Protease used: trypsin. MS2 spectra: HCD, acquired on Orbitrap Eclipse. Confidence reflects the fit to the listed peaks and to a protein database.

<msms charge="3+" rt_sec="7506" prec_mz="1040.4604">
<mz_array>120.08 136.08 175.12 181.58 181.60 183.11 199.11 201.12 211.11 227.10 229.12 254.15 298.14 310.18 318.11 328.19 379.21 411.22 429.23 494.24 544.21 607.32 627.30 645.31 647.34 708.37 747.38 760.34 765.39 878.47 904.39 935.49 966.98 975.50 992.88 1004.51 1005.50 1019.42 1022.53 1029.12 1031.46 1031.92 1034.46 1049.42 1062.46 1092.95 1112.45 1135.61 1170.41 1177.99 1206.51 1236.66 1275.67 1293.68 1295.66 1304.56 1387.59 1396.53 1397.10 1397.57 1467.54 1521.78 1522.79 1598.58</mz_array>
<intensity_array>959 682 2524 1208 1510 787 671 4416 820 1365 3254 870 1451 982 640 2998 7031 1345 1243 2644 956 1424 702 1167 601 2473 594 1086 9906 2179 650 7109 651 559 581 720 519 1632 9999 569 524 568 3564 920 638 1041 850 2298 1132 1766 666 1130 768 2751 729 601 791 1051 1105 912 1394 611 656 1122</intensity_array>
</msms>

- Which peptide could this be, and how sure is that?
  EVVTSEDGSDC(triox)PEAMDLGTLSGIGTLDGFR
Posterior probability: 90%
Other possibilities: none

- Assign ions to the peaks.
  y10 1022.53
y7 765.39
y9 935.49
y3 379.21
a2 201.12
precursor-H2O+++ 1034.46
b2 229.12
b3 328.19
y13 1293.68
y4 494.24
y1 175.12
y6 708.37
y11 1135.61
y8 878.47
b10 1019.42
int. PEA 298.14
y5 607.32
b14 1467.54
int. PE 227.10
b4-H2O 411.22
b4 429.23
b6 645.31
b11 1170.41
y12 1236.66
b15 1598.58
b7 760.34
b3-H2O 310.18
immonium F 120.08
int. PEAMD 544.21
b2-H2O 211.11
y27-H2O++ 1387.59
y13-H2O 1275.67
y10-H2O 1004.51
b6-H2O 627.30
int. PE-CO 199.11
b9 904.39
int. AMD 318.11
y15 1521.78
y13++ 647.34
y7-H2O 747.38
y10-NH3 1005.50